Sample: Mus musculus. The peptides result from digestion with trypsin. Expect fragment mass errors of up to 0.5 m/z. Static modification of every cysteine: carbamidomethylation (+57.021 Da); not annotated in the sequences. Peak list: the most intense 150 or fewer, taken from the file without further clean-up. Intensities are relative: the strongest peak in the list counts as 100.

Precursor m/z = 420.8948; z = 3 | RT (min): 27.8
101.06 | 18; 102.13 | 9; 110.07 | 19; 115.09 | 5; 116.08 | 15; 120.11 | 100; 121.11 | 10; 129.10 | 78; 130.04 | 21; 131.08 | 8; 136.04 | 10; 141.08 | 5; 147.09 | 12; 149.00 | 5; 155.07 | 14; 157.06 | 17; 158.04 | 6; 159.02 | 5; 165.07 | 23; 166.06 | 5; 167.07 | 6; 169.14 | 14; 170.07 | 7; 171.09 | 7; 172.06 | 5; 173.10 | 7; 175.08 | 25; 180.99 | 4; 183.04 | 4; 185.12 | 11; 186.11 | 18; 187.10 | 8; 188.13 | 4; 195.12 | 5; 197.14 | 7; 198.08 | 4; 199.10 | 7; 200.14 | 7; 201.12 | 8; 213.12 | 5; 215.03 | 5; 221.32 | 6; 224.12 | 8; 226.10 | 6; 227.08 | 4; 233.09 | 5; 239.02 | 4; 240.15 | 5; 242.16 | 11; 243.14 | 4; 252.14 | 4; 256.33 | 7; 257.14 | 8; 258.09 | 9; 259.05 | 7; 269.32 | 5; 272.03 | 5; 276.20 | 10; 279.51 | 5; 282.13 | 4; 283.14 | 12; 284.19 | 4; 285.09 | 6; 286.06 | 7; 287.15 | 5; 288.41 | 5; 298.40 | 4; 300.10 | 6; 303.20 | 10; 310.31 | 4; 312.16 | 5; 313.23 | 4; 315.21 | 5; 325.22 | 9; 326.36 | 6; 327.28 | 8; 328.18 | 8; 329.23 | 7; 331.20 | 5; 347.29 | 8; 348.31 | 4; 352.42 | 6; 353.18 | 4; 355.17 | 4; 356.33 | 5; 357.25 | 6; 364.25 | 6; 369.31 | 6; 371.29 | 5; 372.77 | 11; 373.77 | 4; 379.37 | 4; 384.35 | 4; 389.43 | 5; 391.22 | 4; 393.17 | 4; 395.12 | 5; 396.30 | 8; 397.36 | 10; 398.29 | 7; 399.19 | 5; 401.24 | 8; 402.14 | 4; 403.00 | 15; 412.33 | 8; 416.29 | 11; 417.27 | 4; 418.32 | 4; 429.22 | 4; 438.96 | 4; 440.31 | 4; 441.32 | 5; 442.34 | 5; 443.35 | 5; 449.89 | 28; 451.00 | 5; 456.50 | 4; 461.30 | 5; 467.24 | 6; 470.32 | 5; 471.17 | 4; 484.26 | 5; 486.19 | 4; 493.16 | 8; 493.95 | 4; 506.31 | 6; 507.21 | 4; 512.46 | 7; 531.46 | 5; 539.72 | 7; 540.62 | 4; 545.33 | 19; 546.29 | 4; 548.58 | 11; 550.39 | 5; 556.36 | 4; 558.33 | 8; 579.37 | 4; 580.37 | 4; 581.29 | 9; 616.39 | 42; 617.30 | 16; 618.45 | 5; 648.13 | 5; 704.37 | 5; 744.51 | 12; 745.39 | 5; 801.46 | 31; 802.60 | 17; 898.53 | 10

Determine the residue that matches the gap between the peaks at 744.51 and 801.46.
The gap amounts to 56.95; the matching residue is glycine (G) at residue mass 57.02.

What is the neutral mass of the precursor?
Taking the proton mass 1.00728 off the m/z and then multiplying by 3 gives 1259.663 Da.

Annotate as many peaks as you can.
175.08 y1, 303.20 y2, 416.29 y3, 545.33 y4, 616.39 y5, 744.51 y6, 372.77 y6++, 801.46 y7, 401.24 y7++, 898.53 y8, 449.89 y8++, 276.20 b2, 120.11 imm. F, 546.29 y4 iso1, 617.30 y5 iso1, 745.39 y6 iso1, 802.60 y7 iso1

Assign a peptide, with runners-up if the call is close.
1. FQSPGKAEIQR [0.99]

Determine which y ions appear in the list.
y1, y2, y3, y4, y5, y6, y7 and y8.

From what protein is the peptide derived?
Cell surface hyaluronidase (Cemip2, Q5FWI3), residues 1215 to 1225.

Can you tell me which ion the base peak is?
You are looking at imm. F at m/z 120.11, which corresponds to the immonium ion of phenylalanine.